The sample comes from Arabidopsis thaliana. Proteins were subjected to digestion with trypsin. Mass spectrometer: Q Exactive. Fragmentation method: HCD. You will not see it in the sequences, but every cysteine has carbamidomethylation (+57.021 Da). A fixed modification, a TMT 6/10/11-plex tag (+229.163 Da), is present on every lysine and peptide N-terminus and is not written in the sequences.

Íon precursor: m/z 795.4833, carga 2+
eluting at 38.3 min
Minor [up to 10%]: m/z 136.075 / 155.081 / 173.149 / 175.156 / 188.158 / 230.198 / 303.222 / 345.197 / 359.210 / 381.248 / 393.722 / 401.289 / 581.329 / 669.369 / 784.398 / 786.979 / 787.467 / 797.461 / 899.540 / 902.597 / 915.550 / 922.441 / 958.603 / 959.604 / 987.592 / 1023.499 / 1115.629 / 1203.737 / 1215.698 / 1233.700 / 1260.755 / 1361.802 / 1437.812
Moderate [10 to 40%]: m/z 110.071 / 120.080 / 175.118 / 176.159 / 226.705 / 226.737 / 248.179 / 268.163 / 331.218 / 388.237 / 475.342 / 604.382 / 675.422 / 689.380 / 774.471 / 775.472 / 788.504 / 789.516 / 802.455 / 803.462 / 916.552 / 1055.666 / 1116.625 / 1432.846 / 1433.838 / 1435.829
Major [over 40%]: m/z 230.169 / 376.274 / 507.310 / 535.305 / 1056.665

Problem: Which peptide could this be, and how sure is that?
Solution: TGFPGLIAEVK (confident, 99%)

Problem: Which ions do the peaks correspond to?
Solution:
Imm-F 120.08
tag ion 230.17
internal-PGL 268.16
a1 303.22
b1 331.22
y1 376.27
internal-PGLI 381.25
b2 388.24
y2 475.34
a3 507.31
b3 535.31
internal-PGLIAE 581.33
y3 604.38
y4 675.42
b5 689.38
a6 774.47
precursor-NH3++ 786.98
precursor-NH3++ isotope 787.47
y5 788.50
b6 802.46
b7 915.55
y7 958.60
y8 1055.67
b9 1115.63

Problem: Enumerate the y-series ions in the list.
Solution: y1, y2, y3, y4, y5, y7 and y8.

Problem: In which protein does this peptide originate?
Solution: Indole-3-glycerol phosphate synthase, chloroplastic (IGPS, P49572), residues 177 to 187 (shared; other genes: 4).